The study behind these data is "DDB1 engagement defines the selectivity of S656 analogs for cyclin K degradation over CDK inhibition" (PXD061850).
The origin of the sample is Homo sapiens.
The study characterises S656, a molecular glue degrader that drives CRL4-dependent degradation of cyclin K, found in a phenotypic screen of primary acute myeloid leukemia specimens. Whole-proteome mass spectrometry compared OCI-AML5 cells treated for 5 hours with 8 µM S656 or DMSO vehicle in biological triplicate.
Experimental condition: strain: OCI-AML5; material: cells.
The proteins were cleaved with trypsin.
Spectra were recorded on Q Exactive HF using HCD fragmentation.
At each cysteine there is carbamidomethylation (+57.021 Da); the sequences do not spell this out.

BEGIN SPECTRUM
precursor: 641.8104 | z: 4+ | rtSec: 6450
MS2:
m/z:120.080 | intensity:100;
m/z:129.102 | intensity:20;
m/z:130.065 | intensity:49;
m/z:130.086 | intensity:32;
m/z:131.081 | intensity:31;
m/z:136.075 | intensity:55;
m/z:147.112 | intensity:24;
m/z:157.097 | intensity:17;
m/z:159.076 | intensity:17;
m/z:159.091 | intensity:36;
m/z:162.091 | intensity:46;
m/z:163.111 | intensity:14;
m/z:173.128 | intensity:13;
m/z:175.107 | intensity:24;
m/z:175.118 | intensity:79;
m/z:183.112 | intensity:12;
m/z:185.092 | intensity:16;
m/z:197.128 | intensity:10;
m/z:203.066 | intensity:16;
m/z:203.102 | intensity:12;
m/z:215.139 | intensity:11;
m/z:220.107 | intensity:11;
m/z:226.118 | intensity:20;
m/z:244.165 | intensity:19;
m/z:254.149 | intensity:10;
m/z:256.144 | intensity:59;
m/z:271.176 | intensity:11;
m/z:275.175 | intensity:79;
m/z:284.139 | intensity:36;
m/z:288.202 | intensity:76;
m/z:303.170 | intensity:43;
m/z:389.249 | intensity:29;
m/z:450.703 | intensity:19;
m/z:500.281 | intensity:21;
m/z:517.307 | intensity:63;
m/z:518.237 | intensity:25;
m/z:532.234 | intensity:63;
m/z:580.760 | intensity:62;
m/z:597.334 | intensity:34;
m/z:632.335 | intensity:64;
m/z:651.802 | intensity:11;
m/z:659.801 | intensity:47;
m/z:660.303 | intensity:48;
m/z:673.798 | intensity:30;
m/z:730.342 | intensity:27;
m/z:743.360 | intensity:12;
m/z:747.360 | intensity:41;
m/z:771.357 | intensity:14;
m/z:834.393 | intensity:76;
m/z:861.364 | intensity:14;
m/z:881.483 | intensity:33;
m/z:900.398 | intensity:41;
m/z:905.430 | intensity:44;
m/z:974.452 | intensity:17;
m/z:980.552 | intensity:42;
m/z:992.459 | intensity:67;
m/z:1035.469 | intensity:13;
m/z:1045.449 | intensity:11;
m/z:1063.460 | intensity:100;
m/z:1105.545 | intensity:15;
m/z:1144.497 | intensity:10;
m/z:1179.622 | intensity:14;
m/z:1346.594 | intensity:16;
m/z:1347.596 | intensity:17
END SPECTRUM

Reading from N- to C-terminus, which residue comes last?
Arginine, R.

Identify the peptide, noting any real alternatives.
TTFFHHEYPWILSASDDQTIR [99%]

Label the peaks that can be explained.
[(120.08, "immonium F"), (131.08, "int SA-CO"), (136.08, "immonium Y"), (159.08, "int SA"), (159.09, "immonium W"), (175.11, "a2"), (175.12, "y1"), (185.09, "b2-H2O"), (197.13, "int TI-H2O"), (203.07, "int SD"), (203.10, "b2"), (215.14, "int TI"), (256.14, "int PW-CO"), (271.18, "y2-NH3"), (284.14, "int PW"), (288.20, "y2"), (389.25, "y3"), (450.70, "b7++"), (500.28, "y4-NH3"), (517.31, "y4"), (532.23, "b8++"), (580.76, "b9++"), (597.33, "int PWILS"), (632.34, "y5"), (673.80, "b10++"), (730.34, "b11++"), (743.36, "a6"), (747.36, "y6"), (771.36, "b6"), (834.39, "y7"), (900.40, "b7"), (905.43, "y8"), (974.45, "y9-H2O"), (992.46, "y9"), (1035.47, "a8"), (1045.45, "b8-H2O"), (1063.46, "b8"), (1105.55, "y10"), (1346.59, "b10"), (1347.60, "b10 isotope")]

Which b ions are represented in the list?
b2, b6, b7, b8, b9, b10 and b11.

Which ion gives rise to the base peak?
Peak m/z 120.080 -> immonium F: the immonium ion of phenylalanine.

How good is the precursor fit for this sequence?
The calculated m/z comes out at 641.8106, for an error of -0.3 ppm.

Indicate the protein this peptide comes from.
Coatomer subunit alpha (COPA, P53621), residues 98 to 118.